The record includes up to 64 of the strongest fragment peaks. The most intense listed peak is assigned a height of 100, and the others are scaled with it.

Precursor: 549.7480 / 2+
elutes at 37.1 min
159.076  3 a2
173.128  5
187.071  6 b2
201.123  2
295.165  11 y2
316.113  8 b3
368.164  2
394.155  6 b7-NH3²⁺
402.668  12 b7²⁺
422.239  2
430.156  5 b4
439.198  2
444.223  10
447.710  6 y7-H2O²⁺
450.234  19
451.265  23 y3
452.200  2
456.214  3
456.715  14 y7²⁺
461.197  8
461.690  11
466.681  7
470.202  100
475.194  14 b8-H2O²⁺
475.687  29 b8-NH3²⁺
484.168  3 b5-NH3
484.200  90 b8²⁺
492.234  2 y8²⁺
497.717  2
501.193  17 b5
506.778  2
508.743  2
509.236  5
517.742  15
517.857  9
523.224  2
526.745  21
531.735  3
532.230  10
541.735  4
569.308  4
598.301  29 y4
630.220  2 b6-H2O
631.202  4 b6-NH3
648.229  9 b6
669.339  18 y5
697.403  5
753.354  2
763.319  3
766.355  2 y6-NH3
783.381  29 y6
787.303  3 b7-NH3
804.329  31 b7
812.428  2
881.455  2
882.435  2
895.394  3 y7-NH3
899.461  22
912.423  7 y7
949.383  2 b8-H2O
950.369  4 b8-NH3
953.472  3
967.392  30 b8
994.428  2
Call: DAENAM[Oxidation]RYI
P(correct): 0.99
PTMs: oxidation on M6; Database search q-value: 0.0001; Protein match: Nuclear cap-binding protein subunit 2 (NCBP2, P52298); Order taken from the database: none

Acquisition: Organism of origin: Homo sapiens. HLA class I and II immunoaffinity purification (W6/32, Tü39, L243); peptides analysed in technical replicates on nanoElute-timsTOF Pro in PASEF mode with CID, or on Ultimate 3000-Orbitrap Fusion Lumos with CID/HCD, 90 min gradient. Sample conditions: extract: HLA ligand immunoaffinity purification; method: Orbitrap Fusion Lumos DDA. Keep in mind that nobody digested this sample with a protease before measuring it. The experiment used CID for fragmentation.